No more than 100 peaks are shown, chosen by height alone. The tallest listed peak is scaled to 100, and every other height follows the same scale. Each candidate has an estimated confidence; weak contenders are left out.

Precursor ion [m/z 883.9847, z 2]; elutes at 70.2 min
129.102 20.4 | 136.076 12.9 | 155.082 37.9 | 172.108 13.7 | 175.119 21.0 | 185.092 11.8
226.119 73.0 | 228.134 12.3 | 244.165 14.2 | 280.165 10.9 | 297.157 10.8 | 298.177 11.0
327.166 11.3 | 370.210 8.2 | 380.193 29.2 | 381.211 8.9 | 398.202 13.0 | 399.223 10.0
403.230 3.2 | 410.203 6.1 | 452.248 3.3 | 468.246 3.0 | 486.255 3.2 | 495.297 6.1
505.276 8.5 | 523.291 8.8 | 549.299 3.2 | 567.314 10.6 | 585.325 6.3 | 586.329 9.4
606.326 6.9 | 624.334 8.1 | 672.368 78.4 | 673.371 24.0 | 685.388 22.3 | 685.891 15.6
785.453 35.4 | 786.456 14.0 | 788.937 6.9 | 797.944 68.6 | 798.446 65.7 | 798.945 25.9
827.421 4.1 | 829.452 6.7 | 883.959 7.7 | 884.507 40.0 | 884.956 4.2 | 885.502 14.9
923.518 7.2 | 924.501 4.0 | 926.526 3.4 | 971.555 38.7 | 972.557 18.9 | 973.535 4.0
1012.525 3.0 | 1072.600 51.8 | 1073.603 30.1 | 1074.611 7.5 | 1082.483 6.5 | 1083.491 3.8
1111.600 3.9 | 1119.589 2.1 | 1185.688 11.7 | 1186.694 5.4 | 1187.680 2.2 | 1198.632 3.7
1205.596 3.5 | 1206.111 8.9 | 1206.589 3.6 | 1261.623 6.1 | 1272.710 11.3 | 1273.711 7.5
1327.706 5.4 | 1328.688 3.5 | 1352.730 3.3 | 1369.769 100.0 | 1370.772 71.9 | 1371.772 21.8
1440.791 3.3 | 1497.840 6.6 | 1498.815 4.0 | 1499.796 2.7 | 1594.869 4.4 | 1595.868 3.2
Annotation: 175.119 y1, 403.230 y3, 672.368 y6, 785.453 y7, 971.555 y9, 1072.600 y10, 1185.688 y11, 1272.710 y12, 1369.769 y13, 685.388 y13^2+, 1497.840 y15, 1594.869 y16, 797.944 y16^2+, 327.166 b4, 398.202 b5, 788.937 y16-18^2+, 155.082 b2-18, 380.193 b5-18, 370.210 a5, 185.092 internal PS, 226.119 internal PGA, 280.165 internal PSL-18, 298.177 internal PSL, 399.223 internal PSLT, 410.203 internal PGAPS, 486.255 internal PSLTS, 523.291 internal PGAPSL, 585.325 internal PSLTSV, 673.371 y6 M+1, 685.891 y13^2+ M+1, 786.456 y7 M+1, 798.446 y16^2+ M+1, 798.945 y16^2+ M+2, 972.557 y9 M+1, 1073.603 y10 M+1, 1074.611 y10 M+2, 1186.694 y11 M+1, 1273.711 y12 M+1, 1370.772 y13 M+1, 1371.772 y13 M+2, 1595.868 y16 M+1
Peptide candidates:
* ATPGAPSLTSVIPTAVER [99%]
PTMs: none | Formula: C77H131N21O26 | Theoretical neutral mass: 1765.9574 Da | Intensity explained: 76% | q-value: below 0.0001 | Protein match: Protein HIRA (Hira, Q61666) | Position in protein: 574-591 | Species: Mus musculus

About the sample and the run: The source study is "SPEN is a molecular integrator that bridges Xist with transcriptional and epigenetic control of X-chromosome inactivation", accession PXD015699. Sample from Mus musculus. Sample details: material: nuclear extract; extract: GFP-trap immunoprecipitate. Cleaved with trypsin. Instrument and fragmentation method: Q Exactive HF-X, HCD.